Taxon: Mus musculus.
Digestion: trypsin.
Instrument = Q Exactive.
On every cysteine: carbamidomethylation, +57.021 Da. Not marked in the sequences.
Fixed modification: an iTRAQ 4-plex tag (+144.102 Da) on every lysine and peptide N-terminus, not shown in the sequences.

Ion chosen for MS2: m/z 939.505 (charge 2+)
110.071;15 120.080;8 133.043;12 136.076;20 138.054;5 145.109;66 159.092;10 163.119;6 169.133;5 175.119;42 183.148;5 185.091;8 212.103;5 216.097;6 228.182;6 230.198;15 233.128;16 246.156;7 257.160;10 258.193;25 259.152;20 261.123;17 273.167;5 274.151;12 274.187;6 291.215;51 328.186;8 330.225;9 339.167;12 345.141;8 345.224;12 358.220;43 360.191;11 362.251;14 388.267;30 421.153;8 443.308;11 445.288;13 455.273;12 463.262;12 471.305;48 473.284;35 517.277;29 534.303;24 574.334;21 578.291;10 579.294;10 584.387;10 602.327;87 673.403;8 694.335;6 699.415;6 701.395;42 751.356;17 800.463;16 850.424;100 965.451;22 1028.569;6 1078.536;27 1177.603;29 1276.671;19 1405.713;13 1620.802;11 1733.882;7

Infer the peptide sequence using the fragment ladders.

The neutral mass is 1876.995 Da for the 2+ precursor at m/z 939.505.

y series from the C-terminal end, starting value H2O + H+ (19.018):
y1 175.119: +156.101 = R
y2 274.187: +99.068 = V
y4 534.303: +260.116 = a gap that could be L/I + M(+15.99), or P + Y
y5 694.335: +160.032 = C(+57.02)
y6 751.356: +57.021 = G
y7 850.424: +99.068 = V
y8 965.451: +115.027 = D
y9 1078.536: +113.085 = L/I
y10 1177.603: +99.067 = V
y11 1276.671: +99.068 = V
y12 1405.713: +129.042 = E
y14 1620.802: +215.089 = a gap that could be N + T, or Q + S
From the last y ion to the whole peptide (MH+): 257.20 = L/I with the terminal +144.10

Start at 1.007 (a proton) and follow the b series from the N-terminus:
b1 258.193: +257.186 = L/I with the terminal +144.10
b2 345.224: +87.031 = S
b3 473.284: +128.060 = Q
b4 602.327: +129.043 = E
b5 701.395: +99.068 = V
b6 800.463: +99.068 = V
b8 1028.569: +228.106 = a gap that could be D + L/I, or E + V, or M + P

Result: LSQEVVLDVGC<260.116>VR, incomplete where a mass is shown. Mass does not tell L from I, so L stands for either.

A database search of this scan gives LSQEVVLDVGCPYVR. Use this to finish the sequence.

260.116 Da is PY, whose residues add up to 260.116.
The peptide's calculated mass is 1876.984 Da.

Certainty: very likely, 90%
Peak labels: 133.043 C(cam) immonium, 136.076 Y immonium, 145.109 tag ion, 175.119 y1, 216.097 internal SQ, 230.198 a1, 233.128 internal PY-CO, 257.160 y2-NH3, 258.193 b1, 261.123 internal PY, 274.187 y2, 328.186 internal EVV, 345.141 internal SQE, 345.224 b2, 360.191 internal PYV, 421.153 internal CPY, 445.288 a3, 455.273 b3-H2O, 473.284 b3, 517.277 y4-NH3, 534.303 y4, 574.334 a4, 602.327 b4, 673.403 a5, 694.335 y5, 701.395 b5, 751.356 y6, 800.463 b6, 850.424 y7, 965.451 y8, 1028.569 b8, 1078.536 y9, 1177.603 y10, 1276.671 y11, 1405.713 y12, 1620.802 y14